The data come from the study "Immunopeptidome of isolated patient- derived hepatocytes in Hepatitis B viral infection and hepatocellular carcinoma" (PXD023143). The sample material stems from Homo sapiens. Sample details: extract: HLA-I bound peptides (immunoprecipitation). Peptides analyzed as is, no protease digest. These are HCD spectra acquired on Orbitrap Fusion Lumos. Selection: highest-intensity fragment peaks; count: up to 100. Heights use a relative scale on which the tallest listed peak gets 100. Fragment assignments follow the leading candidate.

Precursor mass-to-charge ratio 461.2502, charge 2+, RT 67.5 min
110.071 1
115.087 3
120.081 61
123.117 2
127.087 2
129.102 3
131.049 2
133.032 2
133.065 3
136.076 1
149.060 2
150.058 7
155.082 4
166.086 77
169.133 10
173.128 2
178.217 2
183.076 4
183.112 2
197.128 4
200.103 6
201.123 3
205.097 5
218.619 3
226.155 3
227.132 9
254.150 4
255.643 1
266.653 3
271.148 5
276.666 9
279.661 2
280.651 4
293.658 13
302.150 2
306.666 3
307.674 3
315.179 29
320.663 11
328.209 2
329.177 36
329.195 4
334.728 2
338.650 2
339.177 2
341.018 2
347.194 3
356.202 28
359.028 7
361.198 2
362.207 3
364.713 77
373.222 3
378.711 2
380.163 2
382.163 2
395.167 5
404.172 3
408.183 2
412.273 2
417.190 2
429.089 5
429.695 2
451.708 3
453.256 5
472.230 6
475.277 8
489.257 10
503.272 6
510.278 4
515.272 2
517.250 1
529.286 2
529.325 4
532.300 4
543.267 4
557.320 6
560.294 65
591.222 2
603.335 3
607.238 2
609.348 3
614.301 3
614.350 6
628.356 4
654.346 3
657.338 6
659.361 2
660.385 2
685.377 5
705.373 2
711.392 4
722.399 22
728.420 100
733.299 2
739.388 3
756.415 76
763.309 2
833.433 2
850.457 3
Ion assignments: y1 (166.086); y3 (362.207); y6 (722.399); y7 (850.457); b2 (200.103); b3 (356.202); b4 (503.272); b5 (560.294); b5++ (280.651); b6++ (329.177); b7 (756.415); b7++ (378.711); y6-NH3 (705.373); y7-NH3 (833.433); b2-NH3 (183.076); b3-NH3 (339.177); b5-NH3 (543.267); b6-NH3++ (320.663); b7-NH3 (739.388); a3 (328.209); a4 (475.277); a5 (532.300); a7 (728.420); GP-CO internal (127.087); GP internal (155.082); PV-CO internal (169.133); PV internal (197.128); FG internal (205.097); GPV internal (254.150); FGP internal (302.150); RFG internal (361.198); QRFG internal (489.257); immonium F (120.081)
Ranked matches:
1) AQRFGPVF (confidence 0.99)
Modified residues: none; Molecular formula: C44H64N12O10; Calculated monoisotopic mass: 920.4868 Da; Error: -1.1 ppm; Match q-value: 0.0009; From protein: Cytochrome P450 2E1 (CYP2E1, P05181); Protein's organism: Homo sapiens; Precursor neutral mass: 920.486 Da; Stretches of unproven order: none